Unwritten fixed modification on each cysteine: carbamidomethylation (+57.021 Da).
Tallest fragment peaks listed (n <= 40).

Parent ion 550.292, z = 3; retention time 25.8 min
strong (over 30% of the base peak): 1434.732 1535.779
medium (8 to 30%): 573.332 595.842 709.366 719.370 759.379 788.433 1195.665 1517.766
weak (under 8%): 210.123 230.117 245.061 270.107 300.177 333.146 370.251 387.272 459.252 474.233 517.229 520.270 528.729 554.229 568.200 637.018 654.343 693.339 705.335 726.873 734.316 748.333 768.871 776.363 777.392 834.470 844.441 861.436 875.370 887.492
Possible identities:
1. LTEDRFVSQGELVR, probability 99%
Molecular formula: C71H117N21O24 | Calculated monoisotopic mass: 1647.8580 Da | Taxon: Escherichia coli
Matched peaks: 370.251 y3-NH3 | 387.272 y3 | 573.332 y5 | 595.842 y10++ | 709.366 y12-NH3++ | 759.379 y13-H2O++ | 788.433 y7 | 861.436 b7 | 887.492 y8 | 1434.732 y12 | 1517.766 y13-H2O | 1535.779 y13

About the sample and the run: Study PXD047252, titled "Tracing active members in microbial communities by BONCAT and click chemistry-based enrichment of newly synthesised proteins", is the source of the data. The study covers Saccharomyces cerevisiae and Escherichia coli str. K-12 substr. W3110. Experimental condition: extract: newly synthesised protein eluate (amino acid-blocked streptavidin beads). The digest was prepared with trypsin. The mass spectrometer used for acquisition was Bruker Daltonics timsTOF series.